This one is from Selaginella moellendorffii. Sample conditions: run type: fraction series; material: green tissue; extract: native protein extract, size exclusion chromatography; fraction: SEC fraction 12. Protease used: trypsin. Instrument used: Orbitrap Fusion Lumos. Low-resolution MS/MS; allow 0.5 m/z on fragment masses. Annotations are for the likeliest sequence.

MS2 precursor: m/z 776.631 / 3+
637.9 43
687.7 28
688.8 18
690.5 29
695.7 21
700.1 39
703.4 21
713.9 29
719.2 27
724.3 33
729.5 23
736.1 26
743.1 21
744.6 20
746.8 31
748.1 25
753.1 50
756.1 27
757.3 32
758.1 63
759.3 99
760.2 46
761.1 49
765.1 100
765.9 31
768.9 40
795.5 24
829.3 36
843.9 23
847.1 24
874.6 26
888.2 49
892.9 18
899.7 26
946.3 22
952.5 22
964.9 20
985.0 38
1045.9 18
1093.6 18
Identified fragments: 703.4 is y9 | 637.9 is y18++ | 690.5 is b16-H2O++ | 695.7 is y19++ or y27+++
Assignment: EDGHGDVDGGDGGDGGGGGGGGGGGGGER (probable, 90%)
Modified residues: none
Chemical formula: C85H126N34O44
Theoretical neutral mass: 2326.8667 Da
Intensity explained: 9%
Backbone bonds with an ion: 2 of 28
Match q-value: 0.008
Protein match: TF-B3 domain-containing protein (SELMODRAFT_431144, D8TBN5)
Position in protein: 462-490
Precursor neutral mass: 2326.871 Da